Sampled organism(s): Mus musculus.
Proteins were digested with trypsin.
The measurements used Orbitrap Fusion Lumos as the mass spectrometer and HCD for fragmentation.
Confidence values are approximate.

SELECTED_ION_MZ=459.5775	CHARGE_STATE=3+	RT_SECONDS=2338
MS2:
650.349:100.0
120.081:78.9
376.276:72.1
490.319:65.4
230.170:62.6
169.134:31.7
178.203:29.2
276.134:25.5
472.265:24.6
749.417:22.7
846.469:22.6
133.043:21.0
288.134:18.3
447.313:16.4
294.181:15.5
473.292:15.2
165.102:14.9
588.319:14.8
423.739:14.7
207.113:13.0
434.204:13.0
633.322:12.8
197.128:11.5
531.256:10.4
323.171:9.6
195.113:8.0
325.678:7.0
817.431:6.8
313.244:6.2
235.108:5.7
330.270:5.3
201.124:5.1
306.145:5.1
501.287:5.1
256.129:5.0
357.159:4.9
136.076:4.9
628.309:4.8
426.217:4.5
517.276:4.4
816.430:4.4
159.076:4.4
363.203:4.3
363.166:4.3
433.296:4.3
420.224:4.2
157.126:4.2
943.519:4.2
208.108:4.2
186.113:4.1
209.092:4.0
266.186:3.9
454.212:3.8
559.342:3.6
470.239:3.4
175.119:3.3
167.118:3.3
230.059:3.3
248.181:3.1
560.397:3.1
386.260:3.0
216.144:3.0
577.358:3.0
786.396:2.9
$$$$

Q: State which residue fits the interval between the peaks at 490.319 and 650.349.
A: The separation is 160.030, consistent with cysteine (C) with carbamidomethylation at residue mass 160.031.

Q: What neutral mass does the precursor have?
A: Using (m/z − 1.00728) × 3, the mass is 1375.711 Da.

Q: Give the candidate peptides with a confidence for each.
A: ASFQPPVC[Carbamidomethyl]NK[TMT6plex] [99%]

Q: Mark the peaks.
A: y3+ = 650.349, immonium F = 120.081, y1+ = 376.276, y2+ = 490.319, whole tag = 230.170, int PV-CO = 169.134, int FQ = 276.134, y6++ = 472.265, y4+ = 749.417, y5+ = 846.469, immonium C(cam) = 133.043, b3-H2O+ = 288.134, int PPV = 294.181, y2-NH3+ = 473.292, y5++ = 423.739, int SF-CO = 207.113, b4+ = 434.204, y3-NH3+ = 633.322, int PV = 197.128, b5+ = 531.256, int QPP = 323.171, int PP = 195.113, y3++ = 325.678, int SF = 235.108, b3+ = 306.145, int PVC[Carbamidomethyl] = 357.159, b6+ = 628.309, b2+ = 159.076, int SFQ = 363.166, y6+ = 943.519, int PPVC[Carbamidomethyl] = 454.212, int FQPP = 470.239, int PP-CO = 167.118

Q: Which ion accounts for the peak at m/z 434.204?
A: m/z: 434.204 | Ion: b4+ | Description: the first 4 residues (ASFQ), charge 1+

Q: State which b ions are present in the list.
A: b2, b3, b4, b5 and b6.